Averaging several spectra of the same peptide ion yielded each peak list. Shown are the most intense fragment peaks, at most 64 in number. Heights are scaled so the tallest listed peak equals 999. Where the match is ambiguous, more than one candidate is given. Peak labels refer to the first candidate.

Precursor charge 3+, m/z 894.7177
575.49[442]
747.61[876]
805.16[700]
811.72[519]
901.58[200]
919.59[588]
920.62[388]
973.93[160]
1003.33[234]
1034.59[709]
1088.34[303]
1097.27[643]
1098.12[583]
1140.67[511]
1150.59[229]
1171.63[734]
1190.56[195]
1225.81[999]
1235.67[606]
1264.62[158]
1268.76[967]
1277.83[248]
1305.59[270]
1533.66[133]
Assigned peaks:
m/z 919.59: y7
m/z 1034.59: y8
m/z 1264.62: y10
m/z 747.61: y12 2+
m/z 805.16: y13 2+
m/z 1533.66: b13
m/z 1140.67: b19 2+
m/z 1268.76: b21 2+
m/z 901.58: y7-H2O
m/z 1171.63: b10-H2O
m/z 1003.33: b17-NH3 2+
m/z 575.49: y14 3+ or y9 2+
m/z 920.62: y7 isotope
Sequences that fit:
#1 TIKEEDDKDDDNDDDEEEEKKK - 90%
Mods: none; Formula: C106H168N28O53; Matched intensity: 58%; Bonds covered: 8 of 21; Stretches of unproven order: T1-D9, D11-N12

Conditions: Species of origin: Plasmodium falciparum. Fragmentation method: CID. Fragment masses are of low resolution, good to about 0.5 m/z.